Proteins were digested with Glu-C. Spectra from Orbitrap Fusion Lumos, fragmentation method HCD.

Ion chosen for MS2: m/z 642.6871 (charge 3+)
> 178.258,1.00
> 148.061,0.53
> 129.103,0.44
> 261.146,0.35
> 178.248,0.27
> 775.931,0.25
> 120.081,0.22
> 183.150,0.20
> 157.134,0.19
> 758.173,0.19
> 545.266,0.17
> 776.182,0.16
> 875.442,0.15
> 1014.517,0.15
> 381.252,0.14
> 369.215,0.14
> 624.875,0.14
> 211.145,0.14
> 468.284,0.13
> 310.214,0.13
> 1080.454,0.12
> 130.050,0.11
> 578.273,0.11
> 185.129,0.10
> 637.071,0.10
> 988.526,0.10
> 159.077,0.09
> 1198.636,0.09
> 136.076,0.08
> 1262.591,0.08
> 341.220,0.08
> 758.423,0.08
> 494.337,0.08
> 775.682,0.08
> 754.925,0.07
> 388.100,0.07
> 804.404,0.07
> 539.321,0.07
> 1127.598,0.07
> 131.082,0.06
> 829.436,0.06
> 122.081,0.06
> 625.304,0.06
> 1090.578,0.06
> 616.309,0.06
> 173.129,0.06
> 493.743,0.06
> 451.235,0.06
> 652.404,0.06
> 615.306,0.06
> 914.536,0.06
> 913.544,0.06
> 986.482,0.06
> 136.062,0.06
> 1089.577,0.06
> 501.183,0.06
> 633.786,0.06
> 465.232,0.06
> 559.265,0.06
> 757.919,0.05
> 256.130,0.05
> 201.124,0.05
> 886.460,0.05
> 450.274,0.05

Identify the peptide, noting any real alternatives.
ASPLVAIGQTLARQMQLE
ID confidence: 0.99

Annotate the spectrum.
y1: 148.06
y2: 261.15
y6: 804.40
y7: 875.44
y8: 988.53
y9: 1089.58
b2: 159.08
b3: 256.13
b4: 369.22
b5: 468.28
b6: 539.32
b7: 652.40
y1-H2O: 130.05
b5-H2O: 450.27
a2: 131.08
a4: 341.22
int(PLV): 310.21
int(PLVA): 381.25
int(PLVAI): 494.34
y9 isotope: 1090.58

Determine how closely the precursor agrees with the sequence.
The calculated m/z is 642.6874, so the error is -0.5 ppm.